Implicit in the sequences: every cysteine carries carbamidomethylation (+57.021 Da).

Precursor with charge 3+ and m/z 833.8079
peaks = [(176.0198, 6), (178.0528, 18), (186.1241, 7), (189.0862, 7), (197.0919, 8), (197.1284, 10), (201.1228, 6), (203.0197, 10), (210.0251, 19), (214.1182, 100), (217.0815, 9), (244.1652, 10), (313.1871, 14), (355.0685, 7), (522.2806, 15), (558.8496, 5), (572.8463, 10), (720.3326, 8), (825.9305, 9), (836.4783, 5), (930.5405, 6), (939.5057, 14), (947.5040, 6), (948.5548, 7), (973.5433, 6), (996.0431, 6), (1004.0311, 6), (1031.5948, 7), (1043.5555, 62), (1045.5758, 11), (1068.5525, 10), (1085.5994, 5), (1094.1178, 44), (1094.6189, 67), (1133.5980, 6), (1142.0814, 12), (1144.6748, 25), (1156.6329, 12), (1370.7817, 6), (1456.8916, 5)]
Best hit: VNVPVIGGHAGKTIIPLISQCTPK, 90%
Calculated mass: 2498.4043 Da
Mass error: -1.0 ppm
Explained intensity: 64%
Backbone bonds with an ion: 8 of 23
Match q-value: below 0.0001
Measured neutral mass: 2498.402 Da
Annotated peaks: a2 at 186.1241, b2-NH3 at 197.0919, int. VP at 197.1284, int. IS at 201.1228, b2 at 214.1182, y2 at 244.1652, b3 at 313.1871, y9 2+ at 522.2806, y6 at 720.3326, y18 2+ at 939.5057, y9 at 1043.5555, y21-NH3 2+ at 1085.5994, y21 2+ at 1094.1178, y21 2+ isotope at 1094.6189, y10 at 1156.6329, y12 at 1370.7817

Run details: Species listed for the study: Homo sapiens and Mus musculus. Enzyme used for proteolysis: trypsin. Source instrument: Q Exactive.